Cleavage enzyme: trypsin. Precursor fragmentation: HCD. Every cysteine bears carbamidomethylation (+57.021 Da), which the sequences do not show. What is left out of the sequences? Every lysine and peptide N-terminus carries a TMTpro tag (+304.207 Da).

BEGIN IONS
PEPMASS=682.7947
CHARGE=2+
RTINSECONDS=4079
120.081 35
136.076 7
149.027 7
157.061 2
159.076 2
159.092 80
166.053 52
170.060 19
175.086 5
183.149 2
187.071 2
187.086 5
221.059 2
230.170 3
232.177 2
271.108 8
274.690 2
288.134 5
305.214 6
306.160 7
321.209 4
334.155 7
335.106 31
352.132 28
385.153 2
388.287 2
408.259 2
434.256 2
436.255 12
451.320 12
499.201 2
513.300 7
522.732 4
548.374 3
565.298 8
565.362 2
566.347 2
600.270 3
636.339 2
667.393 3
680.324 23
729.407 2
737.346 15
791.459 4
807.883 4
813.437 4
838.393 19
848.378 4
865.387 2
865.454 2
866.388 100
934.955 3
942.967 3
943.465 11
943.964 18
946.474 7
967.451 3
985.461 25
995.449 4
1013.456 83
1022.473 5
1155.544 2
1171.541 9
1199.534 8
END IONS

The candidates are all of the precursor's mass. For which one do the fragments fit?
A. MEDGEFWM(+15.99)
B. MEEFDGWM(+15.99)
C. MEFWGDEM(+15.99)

The answer is A, MEDGEFWM(+15.99).

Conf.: 0.99
Fragment matches: 166.053 (y1) | 352.132 (y2) | 499.201 (y3) | 436.255 (b1) | 565.298 (b2) | 680.324 (b3) | 737.346 (b4) | 866.388 (b5) | 1013.456 (b6) | 1199.534 (b7) | 288.134 (y2-CH4SO) | 848.378 (b5-H2O) | 995.449 (b6-H2O) | 408.259 (a1) | 838.393 (a5) | 985.461 (a6) | 1171.541 (a7) | 159.076 (internal GE-CO) | 187.071 (internal GE) | 306.160 (internal FW-CO) | 334.155 (internal FW) | 120.081 (imm(F)) | 159.092 (imm(W)) | 305.214 (tag ion)